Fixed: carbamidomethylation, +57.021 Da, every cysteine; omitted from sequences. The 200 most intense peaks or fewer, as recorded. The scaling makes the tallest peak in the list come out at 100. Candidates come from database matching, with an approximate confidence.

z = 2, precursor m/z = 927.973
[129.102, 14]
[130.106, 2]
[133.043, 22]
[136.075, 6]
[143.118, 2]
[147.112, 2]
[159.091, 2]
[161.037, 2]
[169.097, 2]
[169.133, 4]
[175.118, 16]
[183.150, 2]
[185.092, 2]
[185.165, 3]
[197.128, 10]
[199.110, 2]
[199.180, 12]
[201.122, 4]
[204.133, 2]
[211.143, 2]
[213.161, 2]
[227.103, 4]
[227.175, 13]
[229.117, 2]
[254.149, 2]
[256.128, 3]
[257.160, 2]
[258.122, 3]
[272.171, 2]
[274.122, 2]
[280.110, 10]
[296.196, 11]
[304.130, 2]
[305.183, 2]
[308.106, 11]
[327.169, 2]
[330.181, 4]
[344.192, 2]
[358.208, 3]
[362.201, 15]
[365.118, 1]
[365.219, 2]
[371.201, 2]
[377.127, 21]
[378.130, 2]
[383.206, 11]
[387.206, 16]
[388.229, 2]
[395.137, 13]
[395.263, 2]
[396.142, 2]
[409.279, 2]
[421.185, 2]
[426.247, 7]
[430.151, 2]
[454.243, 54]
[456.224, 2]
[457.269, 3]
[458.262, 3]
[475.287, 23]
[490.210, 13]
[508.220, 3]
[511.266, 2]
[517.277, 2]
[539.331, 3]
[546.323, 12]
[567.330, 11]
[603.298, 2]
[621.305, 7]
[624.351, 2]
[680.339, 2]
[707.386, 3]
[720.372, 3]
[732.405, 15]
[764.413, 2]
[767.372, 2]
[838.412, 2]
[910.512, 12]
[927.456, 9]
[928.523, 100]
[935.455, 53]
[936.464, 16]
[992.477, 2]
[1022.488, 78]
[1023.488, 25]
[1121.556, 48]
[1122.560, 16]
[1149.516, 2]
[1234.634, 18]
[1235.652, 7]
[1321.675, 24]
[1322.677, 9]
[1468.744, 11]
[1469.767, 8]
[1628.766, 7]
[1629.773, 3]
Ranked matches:
1) LICFSLVSPASYENVR [near certain]
Matched intensity: 54%
Backbone bonds with an ion: 13 of 15
Taxon: Homo sapiens
Marked peaks: y1 +R (175.118); y3 +NV (388.229); y4 +E (517.277); y5 +Y (680.339); y6 +S (767.372); y7 +A (838.412); y8 +P (935.455); y9 +S (1022.488); y10 +V (1121.556); y11 +L (1234.634); y12 +S (1321.675); y13 +F (1468.744); y14 +C (1628.766); b2 +LI (227.175); b3 +C (387.206); b5 +FS (621.305); y2-NH3 (257.160); y3-NH3 (371.201); b5-H2O (603.298); a2 (199.180); internal PA (169.097); internal SP (185.092); internal LV-CO (185.165); internal SL (201.122); internal LV (213.161); internal SPA (256.128); internal IC (274.122); internal CF-CO (280.110); internal CF (308.106); internal CFS-H2O (377.127); internal CFS (395.137); internal ICFS (508.220); C(cam) immonium (133.043); Y immonium (136.075); internal CFS-H2O isotope (378.130); internal CFS isotope (396.142); y8 isotope (936.464); y9 isotope (1023.488); y10 isotope (1122.560); y12 isotope (1322.677); y14 isotope (1629.773)

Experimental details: Species sampled: Homo sapiens. Recorded for this sample: clinical group: rheumatoid arthritis; material: CD8+ T cells; treatment: tocilizumab; time: 4 months; method: LC-MS/MS Q Exactive. The technique used to fragment the peptides was HCD.